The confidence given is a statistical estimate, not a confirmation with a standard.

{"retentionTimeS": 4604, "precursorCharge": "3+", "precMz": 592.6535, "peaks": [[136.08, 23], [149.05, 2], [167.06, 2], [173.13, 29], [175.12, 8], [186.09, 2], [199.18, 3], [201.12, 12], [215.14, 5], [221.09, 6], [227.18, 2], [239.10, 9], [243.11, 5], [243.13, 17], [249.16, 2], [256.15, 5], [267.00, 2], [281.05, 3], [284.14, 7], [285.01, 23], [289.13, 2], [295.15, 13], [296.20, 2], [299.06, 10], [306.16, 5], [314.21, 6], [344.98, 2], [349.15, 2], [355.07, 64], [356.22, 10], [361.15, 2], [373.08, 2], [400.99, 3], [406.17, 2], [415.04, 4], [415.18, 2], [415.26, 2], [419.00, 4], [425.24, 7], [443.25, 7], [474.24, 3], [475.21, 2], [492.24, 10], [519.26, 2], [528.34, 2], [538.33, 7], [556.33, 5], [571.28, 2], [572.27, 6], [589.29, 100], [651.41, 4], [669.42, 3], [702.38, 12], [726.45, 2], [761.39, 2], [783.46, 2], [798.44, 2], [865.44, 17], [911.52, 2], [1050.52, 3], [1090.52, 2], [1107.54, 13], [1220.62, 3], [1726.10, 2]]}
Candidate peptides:
* SILELLGGQYLPWMR (prob. 0.99)
Chemical formula: C83H130N20O21S
Backbone bonds with an ion: 13 of 14
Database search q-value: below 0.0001
Protein: AB hydrolase-1 domain-containing protein (FUG_LOCUS35217, A0A2H3FKL3)
Protein positions: 121-135
Measured neutral mass: 1774.939 Da
Stretches of unproven order: S1-I2
Marked peaks:
mz,ion
175.12,y_1
306.16,y_2
492.24,y_3
589.29,y_4
295.15,y_4²⁺
702.38,y_5
865.44,y_6
1050.52,y_8
1107.54,y_9
1220.62,y_10
201.12,b_2
314.21,b_3
443.25,b_4
556.33,b_5
669.42,b_6
726.45,b_7
783.46,b_8
911.52,b_9
289.13,y_2-NH3
475.21,y_3-NH3
571.28,y_4-H2O
572.27,y_4-NH3
1090.52,y_9-NH3
296.20,b_3-H2O
425.24,b_4-H2O
538.33,b_5-H2O
651.41,b_6-H2O
173.13,a_2
415.26,a_4
528.34,a_5
186.09,int. GQ
199.18,int. IL-CO
215.14,int. LE-CO
227.18,int. IL
243.11,int. GGQ
243.13,int. LE
256.15,int. PW-CO
284.14,int. PW
349.15,int. GQY
406.17,int. GGQY
415.18,int. PWM
136.08,imm(Y)

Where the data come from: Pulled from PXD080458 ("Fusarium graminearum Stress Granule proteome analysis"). The sample under study is from Fusarium graminearum. Sample details: extract: stress granule-enriched fraction. Enzyme used for proteolysis: trypsin. The instrument used was Q Exactive.